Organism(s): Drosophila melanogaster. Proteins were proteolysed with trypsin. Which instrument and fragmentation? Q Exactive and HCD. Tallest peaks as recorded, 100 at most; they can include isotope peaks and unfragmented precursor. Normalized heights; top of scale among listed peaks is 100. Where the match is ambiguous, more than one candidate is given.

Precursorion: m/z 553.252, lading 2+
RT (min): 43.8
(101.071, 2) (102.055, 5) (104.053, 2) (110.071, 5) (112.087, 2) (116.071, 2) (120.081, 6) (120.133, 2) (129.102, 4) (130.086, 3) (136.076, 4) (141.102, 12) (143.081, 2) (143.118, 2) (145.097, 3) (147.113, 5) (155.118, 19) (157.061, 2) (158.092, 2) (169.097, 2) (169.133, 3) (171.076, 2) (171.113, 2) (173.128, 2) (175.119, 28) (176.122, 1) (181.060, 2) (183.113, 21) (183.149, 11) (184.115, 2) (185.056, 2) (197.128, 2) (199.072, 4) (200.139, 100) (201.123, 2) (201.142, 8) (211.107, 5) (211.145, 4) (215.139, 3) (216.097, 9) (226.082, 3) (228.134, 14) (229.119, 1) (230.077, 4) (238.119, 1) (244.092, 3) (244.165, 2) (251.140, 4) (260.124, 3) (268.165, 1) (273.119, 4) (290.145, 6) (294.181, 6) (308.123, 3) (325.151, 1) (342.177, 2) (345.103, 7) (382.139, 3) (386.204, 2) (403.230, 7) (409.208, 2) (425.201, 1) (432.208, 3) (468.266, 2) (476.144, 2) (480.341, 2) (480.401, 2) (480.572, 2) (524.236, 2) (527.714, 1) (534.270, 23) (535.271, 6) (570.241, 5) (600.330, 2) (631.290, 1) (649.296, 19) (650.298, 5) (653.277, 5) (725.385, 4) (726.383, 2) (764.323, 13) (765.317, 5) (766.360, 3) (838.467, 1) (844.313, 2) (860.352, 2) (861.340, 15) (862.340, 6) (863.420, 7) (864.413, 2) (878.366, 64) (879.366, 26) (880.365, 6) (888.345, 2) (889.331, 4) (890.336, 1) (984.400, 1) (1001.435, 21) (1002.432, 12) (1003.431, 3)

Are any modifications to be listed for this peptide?
No, there is none to report.

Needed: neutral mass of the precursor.
1104.489 Da, where the mass equals 2 times (m/z − 1.00728).

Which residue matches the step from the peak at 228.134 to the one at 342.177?
Observed difference: 114.043. Matching residue: asparagine (N). Residue mass: 114.043.

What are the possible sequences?
1. NINDDMLDR, probability 99%

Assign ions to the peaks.
104.053 -> M immonium | 112.087 -> R-NH3 immonium | 158.092 -> y(1)-NH3+ | 175.119 -> y(1)+ | 176.122 -> y(1)+ isotope | 200.139 -> a(2)+ | 201.123 -> int(LD-CO) | 201.142 -> a(2)+ isotope | 211.107 -> b(2)-NH3+ | 228.134 -> b(2)+ | 229.119 -> int(LD) | 230.077 -> int(ND) | 273.119 -> y(2)-NH3+ | 290.145 -> y(2)+ | 325.151 -> y(5)++ | 342.177 -> b(3)+ | 345.103 -> int(NDD) | 386.204 -> y(3)-NH3+ | 403.230 -> y(3)+ | 476.144 -> int(NDDM) | 534.270 -> y(4)+ | 535.271 -> y(4)+ isotope | 631.290 -> y(5)-H2O+ | 649.296 -> y(5)+ | 650.298 -> y(5)+ isotope | 764.323 -> y(6)+ | 860.352 -> y(7)-H2O+ | 861.340 -> y(7)-NH3+ | 862.340 -> y(7)-NH3+ isotope | 878.366 -> y(7)+ | 879.366 -> y(7)+ isotope | 880.365 -> y(7)+ 2nd isotope

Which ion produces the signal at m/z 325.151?
It is y(5)++ at m/z 325.151: the last 5 residues (DMLDR), charge 2+.

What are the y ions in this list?
y1, y2, y3, y4, y5, y6 and y7.